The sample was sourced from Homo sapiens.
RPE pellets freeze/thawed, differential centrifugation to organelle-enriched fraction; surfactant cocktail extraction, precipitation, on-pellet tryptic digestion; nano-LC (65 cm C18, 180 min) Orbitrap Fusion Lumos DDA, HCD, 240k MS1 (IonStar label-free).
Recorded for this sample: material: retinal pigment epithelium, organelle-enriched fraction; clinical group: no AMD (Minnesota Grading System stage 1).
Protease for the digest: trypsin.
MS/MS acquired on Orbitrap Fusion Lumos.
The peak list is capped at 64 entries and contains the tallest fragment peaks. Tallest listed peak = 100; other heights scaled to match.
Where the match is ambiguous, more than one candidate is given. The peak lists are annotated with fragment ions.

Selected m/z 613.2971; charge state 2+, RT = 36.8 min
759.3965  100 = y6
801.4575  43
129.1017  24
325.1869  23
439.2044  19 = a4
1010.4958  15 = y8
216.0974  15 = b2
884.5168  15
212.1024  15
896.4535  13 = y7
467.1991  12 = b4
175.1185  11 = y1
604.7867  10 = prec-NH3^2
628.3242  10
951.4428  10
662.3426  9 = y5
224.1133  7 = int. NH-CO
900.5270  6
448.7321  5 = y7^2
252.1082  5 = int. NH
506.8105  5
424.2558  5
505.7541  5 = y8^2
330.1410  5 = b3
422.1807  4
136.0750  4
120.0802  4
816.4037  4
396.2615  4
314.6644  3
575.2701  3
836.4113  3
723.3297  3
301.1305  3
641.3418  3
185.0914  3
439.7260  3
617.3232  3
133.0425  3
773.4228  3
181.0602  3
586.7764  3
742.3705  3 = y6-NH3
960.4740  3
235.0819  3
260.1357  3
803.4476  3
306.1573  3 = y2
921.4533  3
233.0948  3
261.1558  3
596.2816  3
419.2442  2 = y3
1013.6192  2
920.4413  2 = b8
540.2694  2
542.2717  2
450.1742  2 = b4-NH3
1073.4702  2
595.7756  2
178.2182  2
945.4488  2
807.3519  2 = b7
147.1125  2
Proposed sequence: SQNHPGWLMR
Posterior probability: 0.99
Modified residues: none
Calculated monoisotopic mass: 1224.5822 Da
Intensity explained: 49%
Taxon: Homo sapiens
Measured neutral mass: 1224.580 Da
Residues the ladder does not order: S1-Q2, G6-W7